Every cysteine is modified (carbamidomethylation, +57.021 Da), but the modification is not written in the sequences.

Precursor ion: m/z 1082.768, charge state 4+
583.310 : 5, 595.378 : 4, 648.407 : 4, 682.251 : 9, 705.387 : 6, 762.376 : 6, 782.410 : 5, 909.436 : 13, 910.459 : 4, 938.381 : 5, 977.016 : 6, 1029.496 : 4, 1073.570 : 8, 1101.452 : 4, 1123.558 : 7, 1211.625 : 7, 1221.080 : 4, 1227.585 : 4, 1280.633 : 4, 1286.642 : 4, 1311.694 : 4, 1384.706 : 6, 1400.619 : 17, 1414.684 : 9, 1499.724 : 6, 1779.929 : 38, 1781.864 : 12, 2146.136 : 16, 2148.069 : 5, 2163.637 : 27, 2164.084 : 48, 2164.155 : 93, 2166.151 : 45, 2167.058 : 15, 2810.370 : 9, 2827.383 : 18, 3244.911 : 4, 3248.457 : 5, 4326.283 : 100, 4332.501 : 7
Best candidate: M(ox)DFSNASLGYLNATPAVTGPVDLNFTNTNYTIFQGTNNTK
Assignment confidence: toss-up, 60%
Not ruled out: something unlisted [toss-up, 40%]
Measured neutral mass: 4327.043 Da
Fragment assignments:
583.310 : 5 [?], 595.378 : 4 [?], 648.407 : 4 [?], 682.251 : 9 [b6], 705.387 : 6 [?], 762.376 : 6 [y7], 782.410 : 5 [?], 909.436 : 13 [y8], 910.459 : 4 [?], 938.381 : 5 [?], 977.016 : 6 [?], 1029.496 : 4 [?], 1073.570 : 8 [?], 1101.452 : 4 [?], 1123.558 : 7 [y10], 1211.625 : 7 [?], 1221.080 : 4 [y22-H2O(2+)], 1227.585 : 4 [?], 1280.633 : 4 [y23(2+)], 1286.642 : 4 [y11], 1311.694 : 4 [?], 1384.706 : 6 [?], 1400.619 : 17 [b13], 1414.684 : 9 [?], 1499.724 : 6 [?], 1779.929 : 38 [?], 1781.864 : 12 [?], 2146.136 : 16 [?], 2148.069 : 5 [?], 2163.637 : 27 [?], 2164.084 : 48 [?], 2164.155 : 93 [?], 2166.151 : 45 [?], 2167.058 : 15 [?], 2810.370 : 9 [y26-NH3], 2827.383 : 18 [y26], 3244.911 : 4 [?], 3248.457 : 5 [?], 4326.283 : 100 [?], 4332.501 : 7 [?]
Probably mixed in: IYTDLVNSGYTGVQATYTAK, 2+, precursor 1083.04. Ions: 583.310 [y5], 705.387 [b6], 782.410 [y7], 1227.585 [b11]

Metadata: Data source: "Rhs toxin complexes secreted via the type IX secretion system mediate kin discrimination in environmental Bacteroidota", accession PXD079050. Derived from Chryseobacterium nematophagum. Sample conditions: material: culture supernatant (secreted proteins); genotype: wild type; time: overnight culture; extract: TCA precipitation. Proteins were digested with trypsin. Instrument: timsTOF HT.